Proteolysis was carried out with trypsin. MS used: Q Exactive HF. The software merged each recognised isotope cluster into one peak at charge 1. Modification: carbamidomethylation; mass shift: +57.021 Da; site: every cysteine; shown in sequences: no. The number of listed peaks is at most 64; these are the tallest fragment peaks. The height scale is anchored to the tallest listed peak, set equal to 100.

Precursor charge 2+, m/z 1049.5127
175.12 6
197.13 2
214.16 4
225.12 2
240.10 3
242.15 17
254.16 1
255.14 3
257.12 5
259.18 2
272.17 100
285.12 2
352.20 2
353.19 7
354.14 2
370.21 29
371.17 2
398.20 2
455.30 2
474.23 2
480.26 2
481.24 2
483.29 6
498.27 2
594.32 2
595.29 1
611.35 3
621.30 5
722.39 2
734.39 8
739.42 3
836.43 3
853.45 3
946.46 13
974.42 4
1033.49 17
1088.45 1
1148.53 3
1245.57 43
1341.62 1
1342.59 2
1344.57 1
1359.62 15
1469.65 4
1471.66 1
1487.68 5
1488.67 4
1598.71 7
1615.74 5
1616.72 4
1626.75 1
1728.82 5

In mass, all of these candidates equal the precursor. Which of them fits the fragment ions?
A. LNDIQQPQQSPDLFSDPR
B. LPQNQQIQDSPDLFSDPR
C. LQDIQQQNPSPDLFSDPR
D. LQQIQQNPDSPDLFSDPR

LQQIQQNPDSPDLFSDPR (D). Matched b and y ions stand at 7 for A, 8 for B, 8 for C and 19 for D.

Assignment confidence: almost certain
Interpreted peaks:
175.12: y1
272.17: y2
474.23: y4
621.30: y5
734.39: y6
946.46: y8
1033.49: y9
1148.53: y10
1245.57: y11
1359.62: y12
1487.68: y13
1615.74: y14
1728.82: y15
242.15: b2
370.21: b3
483.29: b4
611.35: b5
739.42: b6
853.45: b7
254.16: y2-H2O
255.14: y2-NH3
1341.62: y12-H2O
1342.59: y12-NH3
1598.71: y14-NH3
225.12: b2-NH3
352.20: b3-H2O
353.19: b3-NH3
594.32: b5-NH3
722.39: b6-NH3
836.43: b7-NH3
214.16: a2
455.30: a4
257.12: int(QQ)
371.17: int(QQN)
498.27: int(QQIQ)